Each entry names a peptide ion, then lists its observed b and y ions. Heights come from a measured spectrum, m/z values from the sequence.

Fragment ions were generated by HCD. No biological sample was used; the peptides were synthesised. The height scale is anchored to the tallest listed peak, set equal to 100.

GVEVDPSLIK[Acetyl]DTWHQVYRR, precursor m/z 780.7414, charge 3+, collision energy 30
(157.10, 20) b2;
(175.12, 3) y1;
(286.14, 16) b3;
(385.21, 1) b4;
(500.24, 1) b5;
(573.30, 6) y8 2+;
(630.82, 1) y9 2+;
(715.87, 5) y10 2+;
(772.41, 10) y11 2+;
(828.95, 3) y12 2+;
(872.47, 7) y13 2+;
(920.99, 100) y14 2+;
(978.51, 34) y15 2+;
(1028.04, 19) y16 2+;
(1083.55, 4) b18 2+;
(1092.56, 15) y17 2+;
(1145.60, 1) y8

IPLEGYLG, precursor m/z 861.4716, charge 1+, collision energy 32
(189.12, 9) y2;
(211.14, 99) b2;
(324.23, 23) b3;
(352.19, 5) y3;
(453.27, 51) b4;
(510.29, 30) b5;
(538.25, 8) y5;
(673.36, 100) b6;
(748.39, 59) y7;
(786.44, 22) b7

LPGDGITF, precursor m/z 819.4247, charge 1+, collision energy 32
(166.09, 8) y1;
(211.14, 16) b2;
(267.13, 18) y2;
(268.17, 12) b3;
(383.19, 29) b4;
(440.21, 100) b5;
(553.30, 34) b6;
(654.35, 14) b7;
(706.34, 86) y7

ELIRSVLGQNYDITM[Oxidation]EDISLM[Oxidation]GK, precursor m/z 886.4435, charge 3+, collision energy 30
(147.11, 28) y1;
(204.13, 45) y2;
(243.13, 14) b2;
(351.17, 38) y3;
(464.25, 31) y4;
(551.29, 66) y5;
(555.82, 14) b10 2+;
(578.76, 24) y10 2+;
(635.31, 14) y11 2+;
(637.35, 24) b11 2+;
(664.37, 17) y6;
(698.42, 41) b6;
(779.40, 38) y7;
(811.50, 100) b7;
(908.44, 45) y8;
(996.58, 52) b9;
(1055.47, 28) y9;
(1110.63, 24) b10;
(1151.56, 17) y20 2+;
(1156.52, 72) y10;
(1208.10, 14) y21 2+;
(1273.69, 24) b11;
(1384.63, 14) y12;
(1388.72, 59) b12;
(1501.80, 28) b13

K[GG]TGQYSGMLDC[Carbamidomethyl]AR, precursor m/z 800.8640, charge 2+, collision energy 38
(175.12, 42) y1;
(246.16, 8) y2;
(344.19, 13) b2;
(406.19, 100) y3;
(521.21, 25) y4;
(634.30, 23) y5;
(822.36, 53) y7;
(909.39, 86) y8;
(1072.46, 84) y9;
(1200.51, 13) y10;
(1257.54, 100) y11;
(1358.58, 53) y12

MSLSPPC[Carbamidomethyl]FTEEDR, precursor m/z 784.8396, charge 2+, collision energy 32
(175.12, 17) y1;
(219.08, 23) b2;
(290.15, 11) y2;
(332.16, 9) b3;
(419.19, 17) y3;
(478.69, 2) y7 2+;
(527.22, 40) y8 2+;
(548.23, 4) y4;
(619.26, 4) y10 2+;
(649.28, 9) y5;
(796.35, 13) y6;
(956.38, 15) y7;
(1053.43, 55) y8;
(1150.48, 100) y9;
(1237.52, 26) y10;
(1350.60, 4) y11;
(1437.63, 4) y12

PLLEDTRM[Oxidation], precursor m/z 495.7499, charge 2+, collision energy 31
(166.05, 27) y1;
(211.14, 78) b2;
(322.15, 1) y2;
(324.23, 13) b3;
(390.68, 2) y6 2+;
(413.23, 4) b7 2+;
(423.20, 36) y3;
(447.22, 2) y7 2+;
(453.27, 5) b4;
(538.23, 18) y4;
(568.30, 7) b5;
(667.27, 41) y5;
(669.35, 2) b6;
(780.36, 100) y6;
(893.44, 32) y7

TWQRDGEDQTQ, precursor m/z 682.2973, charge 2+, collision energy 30
(147.08, 100) y1;
(248.12, 100) y2;
(288.13, 49) b2;
(558.74, 14) b9 2+;
(609.26, 19) b10 2+;
(687.32, 15) b5;
(873.38, 24) b7;
(948.40, 18) y8;
(988.41, 66) b8;
(1076.46, 43) y9;
(1116.47, 81) b9;
(1217.52, 58) b10

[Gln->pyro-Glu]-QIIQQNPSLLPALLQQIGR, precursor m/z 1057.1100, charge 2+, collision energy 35
(175.12, 11) y1;
(225.12, 3) b2;
(232.14, 12) y2;
(338.21, 21) b3;
(345.22, 2) y3;
(466.27, 14) b4;
(498.30, 2) y9 2+;
(594.32, 13) b5;
(601.34, 8) y5;
(708.37, 17) b6;
(714.43, 9) y6;
(805.42, 2) b7;
(827.51, 7) y7;
(898.55, 2) y8;
(995.60, 100) y9;
(1108.68, 37) y10;
(1221.77, 9) y11;
(1308.80, 7) y12;
(1405.85, 76) y13;
(1519.90, 17) y14;
(1647.95, 2) y15

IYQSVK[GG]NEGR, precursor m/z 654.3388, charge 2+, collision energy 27
(175.12, 11) y1;
(277.15, 25) b2;
(405.21, 15) b3;
(475.23, 22) y4;
(516.27, 25) y8 2+;
(597.80, 48) y9 2+;
(717.36, 37) y5;
(816.43, 22) y6;
(903.46, 100) y7;
(1031.52, 58) y8;
(1194.59, 13) y9

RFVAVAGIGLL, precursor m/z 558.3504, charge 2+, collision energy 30
(132.10, 10) y1;
(245.19, 11) y2;
(302.21, 5) y3;
(322.70, 4) b6 2+;
(351.21, 14) b7 2+;
(407.75, 11) b8 2+;
(436.26, 11) b9 2+;
(474.28, 2) b4;
(543.35, 2) y6;
(573.35, 12) b5;
(644.39, 12) b6;
(701.41, 50) b7;
(814.49, 24) b8;
(871.51, 100) b9;
(984.60, 14) b10

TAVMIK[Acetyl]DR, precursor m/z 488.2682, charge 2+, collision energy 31
(173.09, 60) b2;
(175.12, 12) y1;
(272.16, 22) b3;
(287.17, 3) y4 2+;
(290.15, 4) y2;
(352.69, 5) y5 2+;
(402.23, 2) y6 2+;
(403.20, 2) b4;
(460.25, 27) y3;
(573.34, 60) y4;
(704.38, 100) y5;
(803.44, 61) y6;
(874.48, 6) y7